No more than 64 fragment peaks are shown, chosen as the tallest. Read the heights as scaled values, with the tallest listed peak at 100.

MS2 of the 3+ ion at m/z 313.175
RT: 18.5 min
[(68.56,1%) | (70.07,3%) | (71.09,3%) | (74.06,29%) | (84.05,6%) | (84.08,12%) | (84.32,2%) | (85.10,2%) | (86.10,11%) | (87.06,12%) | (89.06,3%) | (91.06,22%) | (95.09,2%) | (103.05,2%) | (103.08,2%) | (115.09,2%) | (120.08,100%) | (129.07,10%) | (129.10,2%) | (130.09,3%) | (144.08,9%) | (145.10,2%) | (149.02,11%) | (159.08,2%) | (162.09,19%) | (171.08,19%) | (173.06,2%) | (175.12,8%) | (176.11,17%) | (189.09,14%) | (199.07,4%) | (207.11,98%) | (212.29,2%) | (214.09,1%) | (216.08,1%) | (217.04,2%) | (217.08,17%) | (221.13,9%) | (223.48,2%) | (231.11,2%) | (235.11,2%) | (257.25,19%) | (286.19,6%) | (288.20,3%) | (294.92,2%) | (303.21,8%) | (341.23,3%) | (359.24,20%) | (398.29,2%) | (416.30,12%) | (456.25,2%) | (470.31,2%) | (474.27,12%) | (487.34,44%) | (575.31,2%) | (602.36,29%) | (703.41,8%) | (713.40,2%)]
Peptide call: SFTDALRK
Reliability: almost certain, 99%
Calculated mass: 936.5029 Da
Bonds covered: 6 of 7
Protein: Oxidoreductase (SMACR_03789, A0A8S9A365)
Neutral mass: 936.503 Da
Order not fixed by the main ion series: S1-F2
Peaks accounted for: 74.06 y1^2+, 84.08 K-NH3 immonium, 86.10 L/I immonium, 120.08 F immonium, 129.10 y1-H2O, 130.09 y1-NH3, 189.09 int. TD-CO, 199.07 int. TD-H2O, 207.11 a2, 217.08 int. TD, 235.11 b2, 286.19 y2-NH3, 303.21 y2, 341.23 int. ALR, 398.29 y3-H2O, 416.30 y3, 470.31 y4-NH3, 487.34 y4, 602.36 y5, 703.41 y6

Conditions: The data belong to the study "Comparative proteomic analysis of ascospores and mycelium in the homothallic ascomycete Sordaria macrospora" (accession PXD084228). Organism: Sordaria macrospora. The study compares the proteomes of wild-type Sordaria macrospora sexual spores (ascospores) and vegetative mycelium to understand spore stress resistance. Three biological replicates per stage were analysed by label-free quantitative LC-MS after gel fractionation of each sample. Sample details: genotype: wild type; medium: SWG medium. The proteins had been digested by trypsin. Fragmentation by HCD; spectra measured on Q Exactive HF.